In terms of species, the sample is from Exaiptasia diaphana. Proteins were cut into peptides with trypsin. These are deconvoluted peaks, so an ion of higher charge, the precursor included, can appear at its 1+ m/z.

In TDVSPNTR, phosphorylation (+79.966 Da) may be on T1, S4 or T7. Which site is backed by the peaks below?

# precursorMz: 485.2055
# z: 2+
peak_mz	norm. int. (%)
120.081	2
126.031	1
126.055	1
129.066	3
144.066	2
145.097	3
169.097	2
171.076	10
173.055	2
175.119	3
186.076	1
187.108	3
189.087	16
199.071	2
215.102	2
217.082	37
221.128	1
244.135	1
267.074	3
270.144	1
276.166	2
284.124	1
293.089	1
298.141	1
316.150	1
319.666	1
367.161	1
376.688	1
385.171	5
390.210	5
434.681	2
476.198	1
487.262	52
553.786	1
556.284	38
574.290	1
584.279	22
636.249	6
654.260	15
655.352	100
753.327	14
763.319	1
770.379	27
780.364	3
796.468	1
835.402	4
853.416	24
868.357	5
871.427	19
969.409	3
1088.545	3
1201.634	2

S4 accounts for b2 at 217.082, y5 at 654.260 and y6 at 753.327, which T1 cannot do. The ion evidence from y2 at 276.166, y3 at 390.210 and y4 at 487.262 matches a modified S4 and not a modification on T7. TDVS[Phospho]PNTR, modified at S4.

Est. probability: 0.99
Peak assignments: 175.12 y1 +R, 276.17 y2 +T, 390.21 y3 +N, 487.26 y4 +P, 244.14 y4++, 654.26 y5 +S[Phospho], 753.33 y6 +V, 868.36 y7 +D, 434.68 y7++, 217.08 b2 +TD, 316.15 b3 +V, 556.28 y5-H3PO4, 636.25 y5-H2O, 655.35 y6-H3PO4, 770.38 y7-H3PO4, 199.07 b2-H2O, 298.14 b3-H2O, 385.17 b4-H3PO4, 189.09 a2, 476.20 prec-H2O++, 969.41 prec, 187.11 internal-DV-CO, 215.10 internal-DV, 267.07 internal-VS[Phospho]